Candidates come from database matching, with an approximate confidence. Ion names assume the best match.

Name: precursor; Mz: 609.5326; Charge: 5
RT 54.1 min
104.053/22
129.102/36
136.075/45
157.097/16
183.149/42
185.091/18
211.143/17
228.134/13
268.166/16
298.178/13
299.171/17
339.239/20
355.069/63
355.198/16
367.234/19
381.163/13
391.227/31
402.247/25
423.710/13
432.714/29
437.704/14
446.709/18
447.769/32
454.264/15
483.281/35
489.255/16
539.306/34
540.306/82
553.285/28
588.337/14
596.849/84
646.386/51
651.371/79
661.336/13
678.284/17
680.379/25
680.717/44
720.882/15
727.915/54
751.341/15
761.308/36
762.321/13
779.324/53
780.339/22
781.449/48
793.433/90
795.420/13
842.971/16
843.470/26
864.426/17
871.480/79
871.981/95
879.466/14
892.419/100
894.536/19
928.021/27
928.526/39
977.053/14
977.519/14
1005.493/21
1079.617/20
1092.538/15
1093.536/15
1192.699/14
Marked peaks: 892.419 b8 | 871.981 y17 2+ iso1 | 793.433 y15 2+ | 596.849 y12 2+ | 540.306 y11 2+ | 871.480 y17 2+ | 651.371 y19 3+ | 727.915 y14 2+ | 779.324 b7 | 646.386 y13 2+ | 781.449 y8 | 136.075 immonium Y | 680.717 y20 3+ iso1 | 183.149 internal PL-CO | 928.526 y18 2+ iso1 | 129.102 internal GV-CO | 761.308 b7-H2O | 483.281 y10 2+ | 539.306 y5 | 447.769 y9 2+ | 391.227 y8 2+ | 928.021 y18 2+ | 843.470 y16 2+ iso1 | 680.379 y20 3+ | 402.247 y4 | 104.053 immonium M | 1005.493 b9 | 1079.617 y11 | 367.234 internal PLGV | 894.536 y9 | 446.709 b8 2+ | 185.091 internal SP | 299.171 internal LNA | 211.143 internal PL | 864.426 a8 | 678.284 b6 | 157.097 internal GV | 268.166 internal PLG | 355.198 internal SPLG | 842.971 y16 2+ | 1093.536 b10 iso1 | 720.882 b14-H2O 2+ | 751.341 a7 | 1092.538 b10 | 437.704 b8-H2O 2+ | 588.337 y12-NH3 2+ | 1192.699 y12 | 661.336 internal PLGVMY | 381.163 b7-H2O 2+ | 228.134 internal LN | 298.178 internal LSP
Peptide matches:
* GERDGYTLLSPLGVMYVLNALGGKHGIGR (0.90)
Molecular formula: C135H219N39O39S
Error: +6.3 ppm
Protein: Argininosuccinate synthase (argG, B2UP27)
Position in protein: 254-282
Precursor neutral mass: 3042.627 Da

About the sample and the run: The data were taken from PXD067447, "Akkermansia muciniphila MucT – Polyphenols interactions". Biological source: Akkermansia muciniphila ATCC BAA-835. Experimental condition: strain: MucT (ATCC BAA-835); material: cells; medium: basal medium; treatment: vehicle control; time: 21 h. The digest was prepared with trypsin. These are HCD spectra acquired on Orbitrap Exploris 480.